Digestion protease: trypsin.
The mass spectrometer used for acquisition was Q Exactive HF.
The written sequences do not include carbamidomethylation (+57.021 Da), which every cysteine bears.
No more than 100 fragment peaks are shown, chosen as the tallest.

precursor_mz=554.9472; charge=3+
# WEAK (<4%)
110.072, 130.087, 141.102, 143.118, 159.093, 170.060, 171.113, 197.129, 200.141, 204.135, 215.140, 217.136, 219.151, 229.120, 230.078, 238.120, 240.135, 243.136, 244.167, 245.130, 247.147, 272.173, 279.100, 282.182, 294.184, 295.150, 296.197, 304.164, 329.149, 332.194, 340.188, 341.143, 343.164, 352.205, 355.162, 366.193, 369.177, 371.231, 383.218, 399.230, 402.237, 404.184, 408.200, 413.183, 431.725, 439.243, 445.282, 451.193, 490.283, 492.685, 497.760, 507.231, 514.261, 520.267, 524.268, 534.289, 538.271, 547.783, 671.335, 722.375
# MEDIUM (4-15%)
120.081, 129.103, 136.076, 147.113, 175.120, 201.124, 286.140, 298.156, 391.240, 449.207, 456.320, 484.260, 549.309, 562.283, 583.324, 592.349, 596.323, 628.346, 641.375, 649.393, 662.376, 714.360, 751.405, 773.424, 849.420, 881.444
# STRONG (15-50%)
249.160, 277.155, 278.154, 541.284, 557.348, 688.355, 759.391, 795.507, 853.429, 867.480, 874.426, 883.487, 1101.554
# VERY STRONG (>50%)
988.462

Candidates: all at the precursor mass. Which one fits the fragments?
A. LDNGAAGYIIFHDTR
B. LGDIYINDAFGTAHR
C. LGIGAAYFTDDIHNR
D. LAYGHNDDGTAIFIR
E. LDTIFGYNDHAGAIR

B. Matching b and y ions: 3 for A, 13 for B, 2 for C, 1 for D and 3 for E.

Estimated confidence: 0.99
Fragment assignments:
988.462 → y9
688.355 → y6
759.391 → y7
277.155 → int IY
1101.554 → y10
541.284 → y5
874.426 → y8
249.160 → int IY-CO
286.140 → b3
136.076 → Imm-Y
484.260 → y4
120.081 → Imm-F
175.120 → y1
449.207 → int GDIY
562.283 → b5
201.124 → int DI-CO
671.335 → y6-NH3
110.072 → Imm-H
371.231 → a4
383.218 → y3
524.268 → y5-NH3
343.164 → int IND
534.289 → a5
229.120 → int DI
366.193 → y3-NH3
171.113 → b2
399.230 → b4
230.078 → int ND
295.150 → y2-NH3
143.118 → a2